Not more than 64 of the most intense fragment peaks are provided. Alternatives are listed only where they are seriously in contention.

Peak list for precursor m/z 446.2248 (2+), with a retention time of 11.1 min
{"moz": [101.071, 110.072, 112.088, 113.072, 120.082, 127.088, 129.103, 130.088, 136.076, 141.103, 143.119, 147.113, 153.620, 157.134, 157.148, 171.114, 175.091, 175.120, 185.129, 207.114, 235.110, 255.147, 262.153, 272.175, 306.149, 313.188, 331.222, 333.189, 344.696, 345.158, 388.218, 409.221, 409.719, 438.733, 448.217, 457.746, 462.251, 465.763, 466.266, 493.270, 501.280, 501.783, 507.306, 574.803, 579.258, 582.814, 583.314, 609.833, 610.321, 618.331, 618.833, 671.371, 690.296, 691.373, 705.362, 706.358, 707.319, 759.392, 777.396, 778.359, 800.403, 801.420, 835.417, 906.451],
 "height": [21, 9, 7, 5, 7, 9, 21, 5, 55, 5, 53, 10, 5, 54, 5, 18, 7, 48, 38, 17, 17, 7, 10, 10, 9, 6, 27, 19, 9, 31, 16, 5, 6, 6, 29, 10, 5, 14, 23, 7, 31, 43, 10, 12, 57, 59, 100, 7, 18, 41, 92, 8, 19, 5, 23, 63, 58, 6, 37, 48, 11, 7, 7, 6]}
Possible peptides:
- LAQMDASR (confidence 0.99)
Calculated monoisotopic mass: 890.4280 Da
Bonds covered: 7 of 7
Peak identities: 707.319: y6, 579.258: y5, 157.134: a2, 175.120: y1, 778.359: y7, 185.129: b2, 345.158: y6-H2O++, 448.217: y4, 101.071: Q immonium, 690.296: y6-NH3, 333.189: y3, 262.153: y2, 112.088: R-NH3 immonium, 313.188: b3

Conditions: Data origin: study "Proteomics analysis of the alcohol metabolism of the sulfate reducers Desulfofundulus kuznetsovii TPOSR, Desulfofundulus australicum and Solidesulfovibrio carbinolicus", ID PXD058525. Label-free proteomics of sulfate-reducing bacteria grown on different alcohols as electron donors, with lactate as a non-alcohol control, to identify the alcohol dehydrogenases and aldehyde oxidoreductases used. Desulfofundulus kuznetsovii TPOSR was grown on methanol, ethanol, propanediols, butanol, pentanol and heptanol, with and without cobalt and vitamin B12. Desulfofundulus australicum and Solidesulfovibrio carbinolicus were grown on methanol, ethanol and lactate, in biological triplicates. Sample details: material: cells; genotype: wild type; treatment: electron donor: methanol; dose: 20 mM; medium: sulfate basal medium with cobalt and vitamin B12; time: mid-exponential phase. Protease for the digest: trypsin. Mass spectrometer Orbitrap Exploris 480, fragmentation HCD.